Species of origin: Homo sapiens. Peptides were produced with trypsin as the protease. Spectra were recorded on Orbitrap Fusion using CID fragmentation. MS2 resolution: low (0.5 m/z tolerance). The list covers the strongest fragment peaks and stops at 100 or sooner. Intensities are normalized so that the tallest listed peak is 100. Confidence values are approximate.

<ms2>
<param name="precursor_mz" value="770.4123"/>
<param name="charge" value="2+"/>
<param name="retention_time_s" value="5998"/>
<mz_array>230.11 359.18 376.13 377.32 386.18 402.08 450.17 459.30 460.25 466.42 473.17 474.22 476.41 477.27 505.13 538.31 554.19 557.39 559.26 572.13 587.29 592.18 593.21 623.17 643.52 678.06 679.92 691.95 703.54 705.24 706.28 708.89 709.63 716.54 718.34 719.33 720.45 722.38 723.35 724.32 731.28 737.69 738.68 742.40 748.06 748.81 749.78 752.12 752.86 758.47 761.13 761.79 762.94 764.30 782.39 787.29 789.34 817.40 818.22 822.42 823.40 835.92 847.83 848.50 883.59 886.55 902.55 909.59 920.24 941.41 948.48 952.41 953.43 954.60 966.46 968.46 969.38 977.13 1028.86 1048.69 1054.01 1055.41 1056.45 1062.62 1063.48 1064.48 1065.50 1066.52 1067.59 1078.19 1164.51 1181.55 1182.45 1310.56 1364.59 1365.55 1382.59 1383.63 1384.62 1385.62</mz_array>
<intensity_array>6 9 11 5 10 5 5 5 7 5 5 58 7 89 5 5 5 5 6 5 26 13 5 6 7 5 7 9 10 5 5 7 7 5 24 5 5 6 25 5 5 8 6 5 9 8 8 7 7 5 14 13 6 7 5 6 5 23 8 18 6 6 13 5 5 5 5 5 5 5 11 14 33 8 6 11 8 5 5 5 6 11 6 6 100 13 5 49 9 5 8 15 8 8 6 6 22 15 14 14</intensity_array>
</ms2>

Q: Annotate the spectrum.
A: 376.13: y1+ +K[TMT6plex] | 477.27: y2+ +T | 592.18: y3+ +D | 723.35: y4+ +M | 822.42: y5+ +V | 953.43: y6+ +M | 1066.52: y7+ +I | 1181.55: y8+ +D | 359.18: b1+ +[TMT6plex]-E | 474.22: b2+ +D | 587.29: b3+ +I | 718.34: b4+ +M | 817.40: b5+ +V | 948.48: b6+ +M | 1063.48: b7+ +D | 459.30: y2-H2O+ | 460.25: y2-NH3+ | 559.26: a3+ | 593.21: y3+ isotope | 719.33: b4+ isotope | 724.32: y4+ isotope | 818.22: b5+ isotope | 823.40: y5+ isotope | 954.60: y6+ isotope | 1064.48: b7+ isotope | 1067.59: y7+ isotope | 1182.45: y8+ isotope

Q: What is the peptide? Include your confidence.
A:
1. [TMT6plex]-EDIMVMDTK[TMT6plex]	99%

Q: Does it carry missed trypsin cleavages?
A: No site was missed.

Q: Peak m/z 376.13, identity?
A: At m/z 376.13 the ion is y1+, which denotes the last residue (K), charge 1+.

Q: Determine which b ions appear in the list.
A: b1, b2, b3, b4, b5, b6 and b7.